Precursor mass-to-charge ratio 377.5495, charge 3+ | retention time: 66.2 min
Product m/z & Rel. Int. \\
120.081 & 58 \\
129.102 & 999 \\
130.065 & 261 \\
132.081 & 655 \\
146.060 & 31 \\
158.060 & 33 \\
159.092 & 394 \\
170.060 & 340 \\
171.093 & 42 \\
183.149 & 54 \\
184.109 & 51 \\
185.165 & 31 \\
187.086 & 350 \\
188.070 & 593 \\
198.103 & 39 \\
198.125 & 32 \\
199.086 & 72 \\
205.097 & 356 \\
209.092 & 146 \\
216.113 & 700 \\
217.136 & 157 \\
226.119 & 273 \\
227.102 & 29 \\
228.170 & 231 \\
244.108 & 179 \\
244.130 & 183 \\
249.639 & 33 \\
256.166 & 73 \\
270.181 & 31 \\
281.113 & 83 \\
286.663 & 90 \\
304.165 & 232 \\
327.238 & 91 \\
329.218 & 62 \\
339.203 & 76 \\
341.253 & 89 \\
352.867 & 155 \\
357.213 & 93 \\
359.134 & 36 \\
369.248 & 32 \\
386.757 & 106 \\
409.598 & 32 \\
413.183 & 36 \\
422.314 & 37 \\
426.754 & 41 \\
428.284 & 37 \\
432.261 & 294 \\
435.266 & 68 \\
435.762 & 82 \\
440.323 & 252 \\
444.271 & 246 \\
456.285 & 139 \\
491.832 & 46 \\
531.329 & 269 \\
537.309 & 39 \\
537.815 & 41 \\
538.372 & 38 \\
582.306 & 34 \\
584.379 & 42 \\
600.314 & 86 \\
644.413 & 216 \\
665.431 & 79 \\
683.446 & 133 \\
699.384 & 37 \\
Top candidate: GWDKLVKVW (very high)
PTMs: none | Chemical formula: C56H83N13O12 | Theoretical neutral mass: 1129.6284 Da | Explained intensity: 43% | Bond coverage: 8 of 8 | Source protein: Small ribosomal subunit protein RACK1 (RACK1, P63244) | Taxon: Homo sapiens | Precursor neutral mass: 1129.627 Da | Order not fixed by the main ion series: none
Explained peaks:
159.092	W immonium
187.086	y(1)-H2O
205.097	y(1)
216.113	a(2)
244.108	b(2)
304.165	y(2)
327.238	int VKV
341.253	int KLV
357.213	int DKL
359.134	b(3)
386.757	y(6)^2
432.261	y(3)
435.266	y(7)-H2O^2
435.762	y(7)-NH3^2
440.323	int LVKV
444.271	y(7)^2
531.329	y(4)
537.309	y(8)^2
537.815	y(8)^2 isotope
582.306	b(5)-H2O
600.314	b(5)
644.413	y(5)
699.384	b(6)

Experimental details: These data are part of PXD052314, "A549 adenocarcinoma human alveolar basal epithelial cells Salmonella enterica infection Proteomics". Organisms in this study: Escherichia coli and Homo sapiens. Sample details: strain: A549; material: cells. Protease treatment was omitted before the peptides were measured. The measurements used Orbitrap Exploris 480 as the mass spectrometer and HCD for fragmentation.